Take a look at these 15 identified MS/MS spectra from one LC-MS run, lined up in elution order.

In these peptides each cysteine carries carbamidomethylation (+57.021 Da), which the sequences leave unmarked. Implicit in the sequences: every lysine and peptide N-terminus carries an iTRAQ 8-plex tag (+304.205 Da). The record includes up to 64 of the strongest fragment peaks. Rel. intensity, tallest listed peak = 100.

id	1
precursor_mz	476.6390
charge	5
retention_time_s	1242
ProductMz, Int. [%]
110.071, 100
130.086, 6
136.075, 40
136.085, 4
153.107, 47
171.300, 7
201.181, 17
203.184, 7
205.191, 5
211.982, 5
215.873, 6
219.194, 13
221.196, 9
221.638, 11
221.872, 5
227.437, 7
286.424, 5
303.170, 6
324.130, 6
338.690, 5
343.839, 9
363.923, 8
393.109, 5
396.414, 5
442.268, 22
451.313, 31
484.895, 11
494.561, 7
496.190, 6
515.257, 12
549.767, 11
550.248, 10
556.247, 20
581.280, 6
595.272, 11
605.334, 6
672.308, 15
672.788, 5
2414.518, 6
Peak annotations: H immonium (110.071); Y immonium (136.075); b1^2 (221.638); b2^2 (303.170); internal HAD (324.130); b3^2 (338.690); b6^3 (343.839); b1 (442.268); y1 (451.313); b6^2 (515.257); b12^3 (556.247); b7^2 (595.272); b2 (605.334); b9^2 (672.308)
First choice: HYAHTDCPGHADYVK
ID confidence: 0.99
Also possible: none found
Molecular formula: C91[13C]14H155N29[15N]2O30S
Matched intensity: 57%
Bond coverage: 8 of 14

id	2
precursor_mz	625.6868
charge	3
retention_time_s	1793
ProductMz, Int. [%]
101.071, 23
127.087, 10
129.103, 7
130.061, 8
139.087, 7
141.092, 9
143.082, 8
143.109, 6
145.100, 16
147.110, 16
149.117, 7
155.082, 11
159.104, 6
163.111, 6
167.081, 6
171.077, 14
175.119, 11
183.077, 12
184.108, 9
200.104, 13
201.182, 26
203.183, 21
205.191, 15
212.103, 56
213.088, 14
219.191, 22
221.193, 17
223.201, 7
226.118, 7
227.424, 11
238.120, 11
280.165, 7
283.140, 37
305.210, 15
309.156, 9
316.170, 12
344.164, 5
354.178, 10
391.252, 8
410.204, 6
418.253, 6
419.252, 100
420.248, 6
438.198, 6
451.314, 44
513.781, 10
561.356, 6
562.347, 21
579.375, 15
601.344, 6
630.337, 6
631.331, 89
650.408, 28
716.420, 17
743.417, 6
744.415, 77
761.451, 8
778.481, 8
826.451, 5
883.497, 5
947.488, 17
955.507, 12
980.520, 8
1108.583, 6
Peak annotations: Q immonium (101.071); internal PNA (283.140); tag ion (305.210); internal PNAA (354.178); b1 (419.252); y1 (451.314); y2-NH3 (562.347); y2 (579.375); b3 (631.331); y3 (650.408); a4 (716.420); b4 (744.415); b6 (955.507)
First choice: NPDLPNAAQAQK
ID confidence: 0.99
Also possible: none found
Molecular formula: C67[13C]14H135N23[15N]2O25
Matched intensity: 47%
Bond coverage: 7 of 11

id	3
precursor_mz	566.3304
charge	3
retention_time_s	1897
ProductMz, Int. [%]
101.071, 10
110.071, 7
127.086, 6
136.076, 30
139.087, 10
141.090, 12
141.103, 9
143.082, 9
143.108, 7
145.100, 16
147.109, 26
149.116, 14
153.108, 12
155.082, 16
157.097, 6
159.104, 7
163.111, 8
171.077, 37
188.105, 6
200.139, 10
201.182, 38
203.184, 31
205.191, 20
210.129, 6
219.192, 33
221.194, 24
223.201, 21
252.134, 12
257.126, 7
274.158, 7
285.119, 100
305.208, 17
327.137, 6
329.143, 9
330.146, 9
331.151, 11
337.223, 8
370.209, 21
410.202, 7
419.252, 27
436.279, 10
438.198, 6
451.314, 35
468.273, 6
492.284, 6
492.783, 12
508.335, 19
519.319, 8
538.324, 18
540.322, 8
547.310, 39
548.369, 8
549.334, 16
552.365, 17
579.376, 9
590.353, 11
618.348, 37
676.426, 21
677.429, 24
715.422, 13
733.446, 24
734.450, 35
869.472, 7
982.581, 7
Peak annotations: Q immonium (101.071); Y immonium (136.076); internal PPG (252.134); tag ion (305.208); b1 (419.252); y1 (451.314); a2 (519.319); y7^2 (540.322); b2 (547.310); y2 (552.365); a3 (590.353); b3 (618.348); y3 (715.422); b6 (869.472); y6 (982.581)
First choice: NQAPPGLYTK
ID confidence: 0.99
Also possible: none found
Molecular formula: C63[13C]14H125N19[15N]2O21
Matched intensity: 26%
Bond coverage: 8 of 9

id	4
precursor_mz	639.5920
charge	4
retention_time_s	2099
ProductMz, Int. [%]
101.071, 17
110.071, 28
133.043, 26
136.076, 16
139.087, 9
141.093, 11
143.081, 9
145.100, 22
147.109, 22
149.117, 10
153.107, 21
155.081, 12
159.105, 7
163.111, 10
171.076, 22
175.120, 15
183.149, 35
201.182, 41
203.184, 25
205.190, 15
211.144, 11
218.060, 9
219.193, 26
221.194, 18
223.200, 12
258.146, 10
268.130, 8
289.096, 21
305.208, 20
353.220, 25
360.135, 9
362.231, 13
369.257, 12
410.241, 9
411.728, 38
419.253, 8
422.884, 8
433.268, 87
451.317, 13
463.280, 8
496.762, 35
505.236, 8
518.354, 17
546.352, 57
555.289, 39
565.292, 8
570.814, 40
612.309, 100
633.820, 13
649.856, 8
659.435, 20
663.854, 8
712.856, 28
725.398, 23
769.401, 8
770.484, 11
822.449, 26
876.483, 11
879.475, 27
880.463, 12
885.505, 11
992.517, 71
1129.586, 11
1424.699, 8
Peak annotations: Q immonium (101.071); H immonium (110.071); C(cam) immonium (133.043); Y immonium (136.076); y1 (175.120); internal CGA (289.096); y7^3 (422.884); b1 (433.268); a2 (518.354); b2 (546.352); y6^2 (565.292); y7^2 (633.820); b3 (659.435); y9^2 (712.856); y10^2 (769.401); y3 (770.484); b5 (876.483); y4 (885.505); y6 (1129.586); y9 (1424.699)
First choice: QLLCGAAIGTHEDDKYR
ID confidence: 0.99
Also possible: none found
Molecular formula: C96[13C]14H179N31[15N]2O34S
Matched intensity: 31%
Bond coverage: 11 of 16

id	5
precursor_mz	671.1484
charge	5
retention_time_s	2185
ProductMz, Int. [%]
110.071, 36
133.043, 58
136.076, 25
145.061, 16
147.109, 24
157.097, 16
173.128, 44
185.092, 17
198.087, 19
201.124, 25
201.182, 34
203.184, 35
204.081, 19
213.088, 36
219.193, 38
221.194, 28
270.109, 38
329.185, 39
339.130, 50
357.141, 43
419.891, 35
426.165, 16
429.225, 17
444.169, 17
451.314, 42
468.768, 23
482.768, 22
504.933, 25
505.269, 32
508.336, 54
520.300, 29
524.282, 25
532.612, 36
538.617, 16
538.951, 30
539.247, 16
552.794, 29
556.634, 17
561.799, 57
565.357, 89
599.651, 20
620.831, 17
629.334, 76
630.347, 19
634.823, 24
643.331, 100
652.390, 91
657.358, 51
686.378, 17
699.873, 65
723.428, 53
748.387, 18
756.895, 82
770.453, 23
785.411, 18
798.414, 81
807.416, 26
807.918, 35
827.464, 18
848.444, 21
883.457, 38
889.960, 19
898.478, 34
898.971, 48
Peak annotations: H immonium (110.071); C(cam) immonium (133.043); Y immonium (136.076); internal GS (145.061); internal SP-CO (157.097); internal TV-CO (173.128); internal SP (185.092); internal TV (201.124); internal PD (213.088); internal PDG (270.109); b3^2 (329.185); internal SPDG (357.141); b9^3 (429.225); y1 (451.314); b6^2 (482.768); b11^3 (504.933); b11^3+i (505.269); y2 (508.336); b2 (520.300); b7-H2O^2 (524.282); b12^3 (538.617); b12^3+i (538.951); b8-H2O^2 (552.794); b8^2 (561.799); y3 (565.357); b9-NH3^2 (634.823); b9^2 (643.331); y4 (652.390); b3 (657.358); b10^2 (699.873); y5 (723.428); b11-NH3^2 (748.387); b11^2 (756.895); b4 (770.453); b12-H2O^2 (798.414); b12^2 (807.416); b12^2+i (807.918); b5 (827.464); b13-NH3^2 (848.444); y6 (883.457); b14-H2O^2 (898.478); b14-NH3^2 (898.971)
First choice: TNHIGHTGYLNTVTVSPDGSLCASGGK
ID confidence: 0.99
Also possible: none found
Molecular formula: C129[13C]14H231N41[15N]2O47S
Matched intensity: 74%
Bond coverage: 16 of 26

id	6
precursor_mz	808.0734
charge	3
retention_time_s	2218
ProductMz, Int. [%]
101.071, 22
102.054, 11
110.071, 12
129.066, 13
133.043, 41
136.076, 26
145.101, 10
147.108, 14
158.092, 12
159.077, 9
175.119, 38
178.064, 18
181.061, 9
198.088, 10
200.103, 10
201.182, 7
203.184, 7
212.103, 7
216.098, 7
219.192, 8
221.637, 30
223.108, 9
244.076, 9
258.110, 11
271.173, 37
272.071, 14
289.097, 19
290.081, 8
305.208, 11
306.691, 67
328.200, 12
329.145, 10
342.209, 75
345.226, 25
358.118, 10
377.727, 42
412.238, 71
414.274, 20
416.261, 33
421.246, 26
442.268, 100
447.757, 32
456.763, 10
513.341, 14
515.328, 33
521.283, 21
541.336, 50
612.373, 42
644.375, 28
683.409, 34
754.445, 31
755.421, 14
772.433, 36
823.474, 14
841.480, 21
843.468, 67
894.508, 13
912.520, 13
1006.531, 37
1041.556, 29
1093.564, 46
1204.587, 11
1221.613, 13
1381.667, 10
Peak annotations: Q immonium (101.071); E immonium (102.054); H immonium (110.071); internal AG (129.066); C(cam) immonium (133.043); Y immonium (136.076); y1-NH3 (158.092); internal AS (159.077); y1 (175.119); internal QS-H2O (198.088); internal AQ (200.103); internal QS (216.098); b1^2 (221.637); internal QE (258.110); b2^2 (271.173); internal EC-H2O (272.071); internal CQ (289.097); internal EC (290.081); b3^2 (306.691); y3-NH3 (328.200); internal AQE (329.145); b4^2 (342.209); y3 (345.226); b5^2 (377.727); b6-H2O^2 (412.238); a1 (414.274); y4 (416.261); b6^2 (421.246); b1 (442.268); b7-H2O^2 (447.757); b7^2 (456.763); a2 (513.341); y5 (515.328); b8^2 (521.283); b2 (541.336); b3 (612.373); y6 (644.375); b4 (683.409); b5 (754.445); y7 (772.433); b6-H2O (823.474); b6 (841.480); y8 (843.468); b7-H2O (894.508); b7 (912.520); y9 (1006.531); b8 (1041.556); y10 (1093.564); y11-NH3 (1204.587); y11 (1221.613); y12 (1381.667)
First choice: HVAAASAECQSYAQEVAGLR
ID confidence: 0.99
Also possible: none found
Molecular formula: C95[13C]7H164N31[15N]O34S
Matched intensity: 91%
Bond coverage: 18 of 19

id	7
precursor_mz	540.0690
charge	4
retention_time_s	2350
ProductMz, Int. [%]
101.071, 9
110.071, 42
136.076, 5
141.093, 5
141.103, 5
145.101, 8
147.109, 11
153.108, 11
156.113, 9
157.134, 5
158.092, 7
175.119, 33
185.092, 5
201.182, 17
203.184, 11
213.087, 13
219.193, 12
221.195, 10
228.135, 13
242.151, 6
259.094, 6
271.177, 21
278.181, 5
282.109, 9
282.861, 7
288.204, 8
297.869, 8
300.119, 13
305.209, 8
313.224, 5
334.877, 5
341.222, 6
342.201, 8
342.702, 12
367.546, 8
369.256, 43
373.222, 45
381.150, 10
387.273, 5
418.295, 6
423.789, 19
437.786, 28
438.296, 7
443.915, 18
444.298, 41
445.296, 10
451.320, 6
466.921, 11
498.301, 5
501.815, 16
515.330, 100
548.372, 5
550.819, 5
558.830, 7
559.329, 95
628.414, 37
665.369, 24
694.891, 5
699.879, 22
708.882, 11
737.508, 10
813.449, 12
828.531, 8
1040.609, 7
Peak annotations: Q immonium (101.071); H immonium (110.071); y1-NH3 (158.092); y1 (175.119); internal DP-CO (185.092); internal DP (213.087); internal AGV (228.135); internal IAG (242.151); y2-NH3 (271.177); internal PDS-H2O (282.109); y2 (288.204); internal PDS (300.119); tag ion (305.209); b3^3 (334.877); b1^2 (369.256); b4^3 (373.222); internal HQD (381.150); y3 (387.273); b2^2 (437.786); b6^3 (443.915); y4 (444.298); y5-NH3 (498.301); b3^2 (501.815); y5 (515.330); b4-NH3^2 (550.819); b4^2 (559.329); y6 (628.414); b6^2 (665.369); b7-H2O^2 (699.879); b7^2 (708.882); b1 (737.508); b9-NH3^2 (813.449); y8 (828.531); y10 (1040.609)
First choice: KHQDPDSLIAGVIR
ID confidence: 0.99
Also possible: none found
Molecular formula: C81[13C]14H161N27[15N]2O27
Matched intensity: 75%
Bond coverage: 12 of 13

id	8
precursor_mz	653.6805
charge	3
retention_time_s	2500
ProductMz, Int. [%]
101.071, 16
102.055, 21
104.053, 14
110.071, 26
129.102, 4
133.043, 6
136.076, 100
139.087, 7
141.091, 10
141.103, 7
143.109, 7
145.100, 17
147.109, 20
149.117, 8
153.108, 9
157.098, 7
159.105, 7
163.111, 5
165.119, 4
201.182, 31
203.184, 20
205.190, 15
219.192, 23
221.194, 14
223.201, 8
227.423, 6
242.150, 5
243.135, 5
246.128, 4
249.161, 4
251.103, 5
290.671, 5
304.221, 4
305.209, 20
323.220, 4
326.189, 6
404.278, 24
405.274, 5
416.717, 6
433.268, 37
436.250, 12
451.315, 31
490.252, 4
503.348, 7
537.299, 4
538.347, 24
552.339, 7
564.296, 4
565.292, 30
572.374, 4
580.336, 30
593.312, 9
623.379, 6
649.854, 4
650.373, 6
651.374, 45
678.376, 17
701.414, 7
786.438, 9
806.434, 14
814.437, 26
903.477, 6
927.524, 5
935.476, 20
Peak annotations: Q immonium (101.071); E immonium (102.055); Y immonium (136.076); tag ion (305.209); a1 (405.274); b1 (433.268); y1 (451.315); y2 (538.347); a2 (552.339); y7-H2O^2 (564.296); b2 (580.336); a3 (623.379); b3 (651.374); y3 (701.414); a4 (786.438); b4 (814.437); y5 (903.477); b5 (927.524)
First choice: QFAYLESDYSK
ID confidence: 0.99
Also possible: none found
Molecular formula: C76[13C]14H135N19[15N]2O27
Matched intensity: 45%
Bond coverage: 9 of 10

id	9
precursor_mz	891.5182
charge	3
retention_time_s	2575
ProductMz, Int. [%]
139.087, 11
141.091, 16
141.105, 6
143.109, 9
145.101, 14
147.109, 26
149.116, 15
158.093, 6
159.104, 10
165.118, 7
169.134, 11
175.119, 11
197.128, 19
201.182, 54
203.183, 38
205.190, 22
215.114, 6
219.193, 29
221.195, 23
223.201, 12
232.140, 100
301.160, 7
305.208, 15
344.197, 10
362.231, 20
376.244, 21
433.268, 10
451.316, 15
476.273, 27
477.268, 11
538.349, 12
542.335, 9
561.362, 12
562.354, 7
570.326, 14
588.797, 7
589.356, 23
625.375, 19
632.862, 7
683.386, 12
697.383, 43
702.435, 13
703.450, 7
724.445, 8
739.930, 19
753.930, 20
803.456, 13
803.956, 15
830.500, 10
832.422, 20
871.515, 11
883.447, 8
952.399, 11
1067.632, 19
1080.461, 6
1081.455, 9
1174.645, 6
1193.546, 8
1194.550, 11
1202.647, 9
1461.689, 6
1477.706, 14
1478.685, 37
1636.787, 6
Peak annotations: internal PVF (344.197); b1 (376.244); b2 (433.268); y1 (451.316); y2 (538.349); a3 (542.335); b3 (570.326); y3 (625.375); b6^2 (632.862); b7^2 (697.383); y4 (724.445); b8^2 (753.930); b9^2 (803.456); b9^2+i (803.956); b5 (832.422); y5 (871.515); y7 (1067.632)
First choice: AGHFDKEIVPVFVSSK
ID confidence: 0.99
Also possible: none found
Molecular formula: C103[13C]21H198N29[15N]3O32
Matched intensity: 26%
Bond coverage: 13 of 15

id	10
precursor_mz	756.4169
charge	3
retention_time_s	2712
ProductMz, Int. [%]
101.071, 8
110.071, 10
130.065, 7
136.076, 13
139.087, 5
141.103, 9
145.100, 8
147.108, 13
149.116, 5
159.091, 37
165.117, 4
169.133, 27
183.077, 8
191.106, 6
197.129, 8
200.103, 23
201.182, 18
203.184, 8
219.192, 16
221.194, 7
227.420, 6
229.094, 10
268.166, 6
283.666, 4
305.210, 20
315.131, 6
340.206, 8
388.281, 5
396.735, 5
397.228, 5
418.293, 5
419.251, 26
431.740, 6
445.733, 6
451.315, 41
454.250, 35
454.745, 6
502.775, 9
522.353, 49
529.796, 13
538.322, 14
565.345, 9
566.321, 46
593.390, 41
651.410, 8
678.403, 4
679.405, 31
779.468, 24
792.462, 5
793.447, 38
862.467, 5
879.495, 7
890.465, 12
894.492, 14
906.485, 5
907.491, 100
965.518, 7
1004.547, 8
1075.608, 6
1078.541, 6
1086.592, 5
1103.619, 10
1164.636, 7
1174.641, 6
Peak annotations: Q immonium (101.071); W immonium (159.091); internal PV-CO (169.133); internal PV (197.129); internal AQ (200.103); internal NN (229.094); internal PVA (268.166); tag ion (305.210); b1 (419.251); y1 (451.315); y2 (522.353); a2 (538.322); b2 (566.321); y3 (593.390); a3 (651.410); b3 (679.405); y4 (779.468); b4 (793.447); a5 (879.495); b5-NH3 (890.465); y5 (894.492); b5 (907.491); y6 (965.518); b6 (1004.547); a7 (1075.608); b7-NH3 (1086.592); b7 (1103.619); y8 (1164.636); b8 (1174.641)
First choice: NFINNPVAQADWAAK
ID confidence: 0.99
Also possible: none found
Molecular formula: C89[13C]14H159N27[15N]2O28
Matched intensity: 69%
Bond coverage: 14 of 14

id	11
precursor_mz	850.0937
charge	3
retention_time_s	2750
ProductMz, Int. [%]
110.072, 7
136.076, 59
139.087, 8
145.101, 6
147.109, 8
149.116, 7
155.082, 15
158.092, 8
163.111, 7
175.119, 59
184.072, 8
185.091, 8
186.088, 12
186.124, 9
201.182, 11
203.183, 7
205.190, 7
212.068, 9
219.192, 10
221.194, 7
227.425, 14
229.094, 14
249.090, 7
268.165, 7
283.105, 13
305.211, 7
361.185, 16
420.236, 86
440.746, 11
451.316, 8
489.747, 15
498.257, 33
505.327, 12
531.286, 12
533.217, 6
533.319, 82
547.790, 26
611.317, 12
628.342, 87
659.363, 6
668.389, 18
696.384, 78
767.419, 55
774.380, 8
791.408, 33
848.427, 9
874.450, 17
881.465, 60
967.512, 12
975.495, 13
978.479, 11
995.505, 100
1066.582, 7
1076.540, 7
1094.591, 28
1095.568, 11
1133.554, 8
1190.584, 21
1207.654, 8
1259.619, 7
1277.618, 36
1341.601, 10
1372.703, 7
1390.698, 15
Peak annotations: Y immonium (136.076); internal PG (155.082); y1-NH3 (158.092); y1 (175.119); internal AN (186.088); internal NN (229.094); internal TM[Oxidation] (249.090); internal PGI (268.165); tag ion (305.211); y3 (361.185); b1 (420.236); a2 (505.327); y5 (531.286); b2 (533.319); y6-NH3 (611.317); y6 (628.342); a3 (668.389); b3 (696.384); b4 (767.419); y7-NH3 (774.380); y7 (791.408); b5 (881.465); a6 (967.512); b6-NH3 (978.479); b6 (995.505); a7 (1066.582); b7 (1094.591); y11-CH4SO (1133.554); b8 (1207.654); y13 (1341.601); y14-CH4SO (1390.698)
First choice: DLYANNVLSGGTTM[Oxidation]YPGIADR
ID confidence: 0.99
Also possible: none found
Molecular formula: C103[13C]7H174N29[15N]O37S
Matched intensity: 72%
Bond coverage: 13 of 20

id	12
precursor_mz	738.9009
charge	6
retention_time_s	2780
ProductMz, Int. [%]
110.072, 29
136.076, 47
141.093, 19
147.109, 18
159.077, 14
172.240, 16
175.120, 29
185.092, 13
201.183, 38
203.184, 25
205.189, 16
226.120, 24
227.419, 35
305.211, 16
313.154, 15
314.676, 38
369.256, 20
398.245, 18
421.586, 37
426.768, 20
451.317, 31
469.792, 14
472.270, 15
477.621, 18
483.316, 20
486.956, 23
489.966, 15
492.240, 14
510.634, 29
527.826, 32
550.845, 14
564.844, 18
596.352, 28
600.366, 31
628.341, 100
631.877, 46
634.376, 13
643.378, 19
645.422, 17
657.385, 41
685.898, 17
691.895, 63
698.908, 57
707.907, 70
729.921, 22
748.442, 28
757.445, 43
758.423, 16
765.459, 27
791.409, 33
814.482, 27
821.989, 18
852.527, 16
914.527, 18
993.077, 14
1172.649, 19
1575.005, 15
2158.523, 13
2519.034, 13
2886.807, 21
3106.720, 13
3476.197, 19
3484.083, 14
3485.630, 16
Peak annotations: H immonium (110.072); Y immonium (136.076); tag ion (305.211); b1^2 (369.256); b6^3 (421.586); y1 (451.317); y5^2 (469.792); b8^3 (486.956); b9^3 (510.634); b4^2 (527.826); b5^2 (596.352); b6^2 (631.877); y8-H2O^2 (634.376); y8^2 (643.378); y3 (645.422); y9^2 (691.895); b9^2 (765.459); b10^2 (821.989); b13^2 (993.077)
First choice: KPGYHAPVALLNDIPQSTEQYDPFAEHRPPK
ID confidence: 0.90
Also possible: none found
Molecular formula: C181[13C]21H311N52[15N]3O56
Matched intensity: 32%
Bond coverage: 13 of 30

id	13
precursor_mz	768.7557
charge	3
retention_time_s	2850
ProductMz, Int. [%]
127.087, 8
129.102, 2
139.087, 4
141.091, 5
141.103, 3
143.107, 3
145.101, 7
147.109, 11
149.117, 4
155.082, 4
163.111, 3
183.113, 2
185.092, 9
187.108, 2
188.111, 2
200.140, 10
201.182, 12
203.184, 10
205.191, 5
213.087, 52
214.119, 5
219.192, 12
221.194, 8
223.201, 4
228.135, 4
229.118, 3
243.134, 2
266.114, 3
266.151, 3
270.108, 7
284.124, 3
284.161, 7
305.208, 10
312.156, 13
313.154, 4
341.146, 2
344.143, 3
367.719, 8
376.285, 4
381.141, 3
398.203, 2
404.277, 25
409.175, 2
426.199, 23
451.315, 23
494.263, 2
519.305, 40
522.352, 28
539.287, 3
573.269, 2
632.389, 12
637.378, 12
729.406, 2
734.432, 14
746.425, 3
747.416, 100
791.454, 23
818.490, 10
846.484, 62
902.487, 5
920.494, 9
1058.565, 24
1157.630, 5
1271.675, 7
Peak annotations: internal GP-CO (127.087); internal GP (155.082); internal PD-CO (185.092); internal NI-CO (200.140); internal PD (213.087); internal VN (214.119); internal NI (228.135); internal DI (229.118); internal IE (243.134); internal EGP-H2O (266.114); internal GPD (270.108); internal EGP (284.124); internal DVP (312.156); internal GPDA (341.146); internal DID (344.143); y4^2 (367.719); a1 (376.285); b1 (404.277); internal PDVN (426.199); y1 (451.315); b2 (519.305); y2 (522.352); b3 (632.389); y3 (637.378); b4-H2O (729.406); y4 (734.432); b4 (747.416); y5 (791.454); a5 (818.490); b5 (846.484); y6-H2O (902.487); y6 (920.494); b7 (1058.565); b8 (1157.630); b9 (1271.675)
First choice: VDIDVPDVNIEGPDAK
ID confidence: 0.98
Also possible: none found
Molecular formula: C87[13C]14H166N24[15N]2O34
Matched intensity: 80%
Bond coverage: 14 of 15

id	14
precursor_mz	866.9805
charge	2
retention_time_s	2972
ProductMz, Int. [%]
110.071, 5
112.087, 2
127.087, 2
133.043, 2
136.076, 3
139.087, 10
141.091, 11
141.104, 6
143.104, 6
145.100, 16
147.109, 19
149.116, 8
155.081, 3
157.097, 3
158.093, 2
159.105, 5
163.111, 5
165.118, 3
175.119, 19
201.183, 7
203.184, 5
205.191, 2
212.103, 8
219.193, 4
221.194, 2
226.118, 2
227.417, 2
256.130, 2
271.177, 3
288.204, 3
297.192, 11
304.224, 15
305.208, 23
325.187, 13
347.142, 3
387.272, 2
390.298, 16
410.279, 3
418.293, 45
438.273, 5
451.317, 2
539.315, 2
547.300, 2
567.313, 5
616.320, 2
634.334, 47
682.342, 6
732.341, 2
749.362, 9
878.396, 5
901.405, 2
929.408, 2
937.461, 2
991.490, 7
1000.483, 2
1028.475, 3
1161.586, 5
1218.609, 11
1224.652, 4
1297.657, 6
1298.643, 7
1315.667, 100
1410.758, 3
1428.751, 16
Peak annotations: R-NH3 immonium (112.087); internal PG-CO (127.087); C(cam) immonium (133.043); internal PG (155.081); y1-NH3 (158.093); y1 (175.119); internal PGG (212.103); y2-NH3 (271.177); y2 (288.204); internal PGGI (325.187); y3 (387.272); a1 (390.298); b1 (418.293); internal PGGII (438.273); y4 (547.300); internal PGGIIE (567.313); y5-H2O (616.320); y5 (634.334); y6-NH3 (732.341); y6 (749.362); y7 (878.396); y8 (991.490); y10 (1161.586); y11 (1218.609); y12-H2O (1297.657); y12-NH3 (1298.643); y12 (1315.667)
First choice: IPGGIIEDSCVLR
ID confidence: 0.99
Also possible: none found
Molecular formula: C68[13C]7H129N20[15N]O23S
Matched intensity: 60%
Bond coverage: 11 of 12

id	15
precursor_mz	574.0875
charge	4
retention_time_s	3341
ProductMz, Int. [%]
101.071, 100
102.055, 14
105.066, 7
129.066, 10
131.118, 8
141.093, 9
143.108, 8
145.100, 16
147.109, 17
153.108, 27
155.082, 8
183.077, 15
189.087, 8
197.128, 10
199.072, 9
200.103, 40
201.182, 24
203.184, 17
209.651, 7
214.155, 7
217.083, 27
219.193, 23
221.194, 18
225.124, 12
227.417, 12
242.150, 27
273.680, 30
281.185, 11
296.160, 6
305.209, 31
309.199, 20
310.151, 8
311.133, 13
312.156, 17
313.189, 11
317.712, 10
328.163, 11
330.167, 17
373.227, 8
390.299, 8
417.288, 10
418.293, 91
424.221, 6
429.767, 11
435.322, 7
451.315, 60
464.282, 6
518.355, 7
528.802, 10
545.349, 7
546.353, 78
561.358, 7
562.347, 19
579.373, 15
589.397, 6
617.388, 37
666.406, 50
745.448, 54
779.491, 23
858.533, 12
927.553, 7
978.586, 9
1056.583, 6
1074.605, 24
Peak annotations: Q immonium (101.071); E immonium (102.055); internal SE-CO (189.087); internal SE-H2O (199.072); internal QA (200.103); internal QL-CO (214.155); internal SE (217.083); internal QL (242.150); tag ion (305.209); internal LSE-H2O (312.156); internal QAQ (328.163); internal LSE (330.167); a1 (390.299); b1 (418.293); y1 (451.315); a2 (518.355); b2 (546.353); y2-NH3 (562.347); y2 (579.373); a3 (589.397); b3 (617.388); y3 (666.406); b4 (745.448); y4 (779.491); b5 (858.533); b6-H2O (927.553); y6 (978.586); b7-H2O (1056.583); b7 (1074.605)
First choice: LQAQLSELQAQLSQK
ID confidence: 0.99
Also possible: none found
Molecular formula: C86[13C]14H173N27[15N]2O31
Matched intensity: 65%
Bond coverage: 11 of 14

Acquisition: The sample is from Capra hircus. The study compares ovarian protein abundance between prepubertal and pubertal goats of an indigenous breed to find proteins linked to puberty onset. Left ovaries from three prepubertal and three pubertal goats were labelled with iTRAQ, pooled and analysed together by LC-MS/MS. Conditions of this sample: strain: Anhui white goat; material: ovary; itraq mix: prepubertal and pubertal ovaries. The protease here was trypsin. Tandem mass spectra were obtained on Q Exactive HF.